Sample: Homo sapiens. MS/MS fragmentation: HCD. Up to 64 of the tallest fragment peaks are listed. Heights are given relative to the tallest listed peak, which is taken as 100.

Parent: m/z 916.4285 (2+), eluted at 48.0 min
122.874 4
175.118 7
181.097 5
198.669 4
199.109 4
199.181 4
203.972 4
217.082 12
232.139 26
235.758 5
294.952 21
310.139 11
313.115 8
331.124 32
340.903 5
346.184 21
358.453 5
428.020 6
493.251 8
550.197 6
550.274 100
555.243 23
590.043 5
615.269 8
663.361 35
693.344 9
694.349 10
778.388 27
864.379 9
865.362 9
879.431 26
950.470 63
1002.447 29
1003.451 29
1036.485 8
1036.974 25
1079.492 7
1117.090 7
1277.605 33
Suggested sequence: (-17.03)-QISENPTEATDIGFGNR (almost certain, 99%)
Modified residues: cyclisation to pyroglutamate on the N-terminus; Chemical formula: C77H118N22O30; Mass error: +2.2 ppm; Share of listed intensity explained: 64%
Annotation: 175.118 y_1 | 181.097 int. PT-H2O | 199.109 int. PT | 217.082 int. SE | 313.115 int. SEN-H2O | 331.124 int. SEN | 346.184 y_3 | 493.251 y_4 | 550.274 y_5 | 555.243 b_5 | 663.361 y_6 | 778.388 y_7 | 864.379 b_8-H2O | 865.362 b_8-NH3 | 879.431 y_8 | 950.470 y_9 | 1277.605 y_12